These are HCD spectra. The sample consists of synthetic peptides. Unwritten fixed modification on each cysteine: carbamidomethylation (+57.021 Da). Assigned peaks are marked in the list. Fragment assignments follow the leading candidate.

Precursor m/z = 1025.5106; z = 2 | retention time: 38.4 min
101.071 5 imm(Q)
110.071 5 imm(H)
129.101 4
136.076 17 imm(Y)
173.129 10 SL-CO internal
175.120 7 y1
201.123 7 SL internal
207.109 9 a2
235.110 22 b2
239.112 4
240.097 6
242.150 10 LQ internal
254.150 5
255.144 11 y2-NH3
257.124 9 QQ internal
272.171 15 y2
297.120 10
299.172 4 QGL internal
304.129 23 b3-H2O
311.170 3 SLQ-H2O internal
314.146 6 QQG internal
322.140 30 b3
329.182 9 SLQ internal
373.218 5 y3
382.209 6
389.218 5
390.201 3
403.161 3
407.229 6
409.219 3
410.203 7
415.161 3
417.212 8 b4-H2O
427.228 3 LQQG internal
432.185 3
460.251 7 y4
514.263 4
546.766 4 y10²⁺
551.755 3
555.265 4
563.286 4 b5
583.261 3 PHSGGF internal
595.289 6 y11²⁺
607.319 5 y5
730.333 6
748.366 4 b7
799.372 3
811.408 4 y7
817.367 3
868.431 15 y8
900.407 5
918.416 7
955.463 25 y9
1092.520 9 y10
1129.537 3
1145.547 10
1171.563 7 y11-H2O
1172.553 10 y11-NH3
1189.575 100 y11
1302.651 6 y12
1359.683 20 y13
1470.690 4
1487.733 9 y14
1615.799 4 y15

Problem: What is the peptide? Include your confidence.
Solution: YASLQQGLPHSGGFFSTPR
Confidence in the match: 0.99
Runners-up: none in contention

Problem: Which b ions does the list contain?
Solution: b2, b3, b5 and b7.

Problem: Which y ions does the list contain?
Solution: y1, y2, y3, y4, y5, y7, y8, y9, y10, y11, y12, y13, y14 and y15.